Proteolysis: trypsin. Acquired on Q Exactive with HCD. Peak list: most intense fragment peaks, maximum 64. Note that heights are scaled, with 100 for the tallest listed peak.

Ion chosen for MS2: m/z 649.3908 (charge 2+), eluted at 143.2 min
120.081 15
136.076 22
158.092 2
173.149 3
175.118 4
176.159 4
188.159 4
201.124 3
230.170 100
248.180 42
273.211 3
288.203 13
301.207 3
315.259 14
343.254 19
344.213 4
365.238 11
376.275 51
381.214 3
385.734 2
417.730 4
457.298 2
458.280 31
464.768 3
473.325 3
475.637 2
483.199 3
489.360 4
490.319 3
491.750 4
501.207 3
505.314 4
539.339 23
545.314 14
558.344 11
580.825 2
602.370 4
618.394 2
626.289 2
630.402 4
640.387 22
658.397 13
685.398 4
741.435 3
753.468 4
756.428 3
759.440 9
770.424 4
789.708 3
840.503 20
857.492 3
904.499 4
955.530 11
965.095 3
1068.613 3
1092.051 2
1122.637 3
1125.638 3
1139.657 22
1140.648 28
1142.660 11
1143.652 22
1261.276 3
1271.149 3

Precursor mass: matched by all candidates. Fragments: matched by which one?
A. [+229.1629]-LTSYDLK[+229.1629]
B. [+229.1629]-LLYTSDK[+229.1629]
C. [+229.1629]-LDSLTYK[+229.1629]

[+229.1629]-LDSLTYK[+229.1629], candidate C. How many b and y ions match? 4 for A, 3 for B and 11 for C.

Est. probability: 0.99
Interpreted peaks: Y immonium = 136.076, cleaved tag = 230.170, a(1) = 315.259, b(1) = 343.254, y(1) = 376.275, b(2) = 458.280, y(2) = 539.339, b(3) = 545.314, a(4) = 630.402, y(3) = 640.387, b(4) = 658.397, b(5)-H2O = 741.435, y(4) = 753.468, b(5) = 759.440, y(5) = 840.503, b(6)-H2O = 904.499, y(6) = 955.530